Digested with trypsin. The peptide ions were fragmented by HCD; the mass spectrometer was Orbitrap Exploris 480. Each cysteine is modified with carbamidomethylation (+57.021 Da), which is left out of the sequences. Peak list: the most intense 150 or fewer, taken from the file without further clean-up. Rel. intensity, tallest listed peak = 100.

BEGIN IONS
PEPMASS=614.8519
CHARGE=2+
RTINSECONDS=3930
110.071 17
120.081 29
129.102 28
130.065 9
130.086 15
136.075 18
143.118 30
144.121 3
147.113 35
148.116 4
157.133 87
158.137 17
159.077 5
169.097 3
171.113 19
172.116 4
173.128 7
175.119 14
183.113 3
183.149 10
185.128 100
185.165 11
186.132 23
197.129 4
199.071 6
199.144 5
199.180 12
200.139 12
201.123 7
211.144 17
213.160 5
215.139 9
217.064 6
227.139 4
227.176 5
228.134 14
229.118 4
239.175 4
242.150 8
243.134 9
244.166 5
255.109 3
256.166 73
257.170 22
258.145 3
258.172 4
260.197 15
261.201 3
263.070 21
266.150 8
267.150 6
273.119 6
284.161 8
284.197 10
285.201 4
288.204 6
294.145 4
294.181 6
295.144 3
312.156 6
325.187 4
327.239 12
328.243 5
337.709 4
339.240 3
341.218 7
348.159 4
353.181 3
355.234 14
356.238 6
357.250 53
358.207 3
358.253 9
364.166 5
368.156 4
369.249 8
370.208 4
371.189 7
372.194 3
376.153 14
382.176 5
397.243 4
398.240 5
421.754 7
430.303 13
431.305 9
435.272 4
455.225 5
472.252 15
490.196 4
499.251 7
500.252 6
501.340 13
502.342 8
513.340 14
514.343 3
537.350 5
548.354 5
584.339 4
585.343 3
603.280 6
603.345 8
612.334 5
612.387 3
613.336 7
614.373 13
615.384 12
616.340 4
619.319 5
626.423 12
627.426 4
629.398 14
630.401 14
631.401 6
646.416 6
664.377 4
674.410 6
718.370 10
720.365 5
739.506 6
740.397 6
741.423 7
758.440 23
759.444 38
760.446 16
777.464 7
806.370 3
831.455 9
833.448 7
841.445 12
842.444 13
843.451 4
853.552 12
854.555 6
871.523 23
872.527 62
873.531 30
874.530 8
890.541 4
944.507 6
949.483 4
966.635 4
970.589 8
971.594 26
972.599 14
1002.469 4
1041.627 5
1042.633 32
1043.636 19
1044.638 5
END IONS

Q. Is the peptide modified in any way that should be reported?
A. Yes - oxidation on M1.

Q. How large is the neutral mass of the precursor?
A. The expression (m/z − 1.00728) × 2 evaluates to 1227.689 Da.

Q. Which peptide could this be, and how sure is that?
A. M[+15.9949]DINLIGVPLK
Posterior probability: 0.99

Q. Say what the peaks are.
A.
y1-H2O 129.102
y1-NH3 130.086
y1 147.113
y1 iso1 148.116
b2-CH4SO 199.071
y2 260.197
y2 iso1 261.201
b2 263.070
b3-CH4SO 312.156
y3-H2O 339.240
a3 348.159
y3 357.250
y3 iso1 358.253
b3 376.153
b4 490.196
y5 513.340
y5 iso1 514.343
b5 603.280
y6 626.423
y6 iso1 627.426
y7 739.506
y8 853.552
y8 iso1 854.555
y9 966.635
Probable co-eluting peptide: ALAVLEQAGLIK, 2+, precursor 613.38. Ions: b2 185.128, b3 256.166, b4 355.234, y4 430.303, y5 501.340, y6 629.398, y7 758.440, y8 871.523, y9 970.589, y10 1041.627